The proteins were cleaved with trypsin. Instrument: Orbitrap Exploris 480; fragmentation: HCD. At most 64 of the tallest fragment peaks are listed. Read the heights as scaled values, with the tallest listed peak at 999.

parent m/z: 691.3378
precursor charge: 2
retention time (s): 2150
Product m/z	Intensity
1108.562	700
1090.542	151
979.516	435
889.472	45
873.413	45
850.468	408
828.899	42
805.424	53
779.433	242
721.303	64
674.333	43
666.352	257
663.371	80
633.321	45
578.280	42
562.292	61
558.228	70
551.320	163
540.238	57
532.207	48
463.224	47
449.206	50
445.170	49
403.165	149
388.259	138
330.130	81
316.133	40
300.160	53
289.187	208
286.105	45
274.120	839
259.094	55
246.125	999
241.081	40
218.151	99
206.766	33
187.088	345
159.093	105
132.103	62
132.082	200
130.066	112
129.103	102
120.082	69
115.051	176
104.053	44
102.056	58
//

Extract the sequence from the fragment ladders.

The precursor sits at m/z 691.3378 with charge 2+, so the neutral mass is 1380.661 Da.

y ladder (C-terminus first), start = water + proton (19.018):
y2 218.151: +199.133 = tentatively A + K, order unknown
y3 289.187: +71.036 = A
y4 388.259: +99.072 = V
y5 551.320: +163.061 = Y
y6 666.352: +115.032 = D
y7 779.433: +113.081 = L/I
y8 850.468: +71.035 = A
y9 979.516: +129.048 = E
y10 1108.562: +129.046 = E
Going from the last y ion to the whole peptide (MH+): 273.11 = tentatively S + W, order unknown

b ladder from the N-terminus, baseline proton = 1.007:
b2 274.120: +273.113 = tentatively S + W, order unknown
b3 403.165: +129.045 = E
b4 532.207: +129.042 = E

The steps fix [gap 273.113]EEALDYVA[gap 199.133], where a mass stands for residues that they leave open. L = Leu or Ile.

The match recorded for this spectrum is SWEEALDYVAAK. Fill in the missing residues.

273.113 = SW (calculated 273.111)
199.133 = AK (calculated 199.132)
Total: 1380.656 Da calculated, 1380.661 Da from the precursor.

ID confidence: near certain
What each peak is: 246.125 (a2); 274.120 (b2); 1108.562 (y10); 979.516 (y9); 850.468 (y8); 666.352 (y6); 779.433 (y7); 289.187 (y3); 551.320 (y5); 1090.542 (y10-H2O); 403.165 (b3); 388.259 (y4); 159.093 (imm W); 129.103 (y1-H2O); 218.151 (y2); 330.130 (internal-EEA); 102.056 (imm E); 259.094 (internal-EE); 300.160 (internal-ALD); 449.206 (internal-DYVA); 532.207 (b4); 463.224 (internal-ALDY); 316.133 (internal-WE); 241.081 (internal-EE-H2O)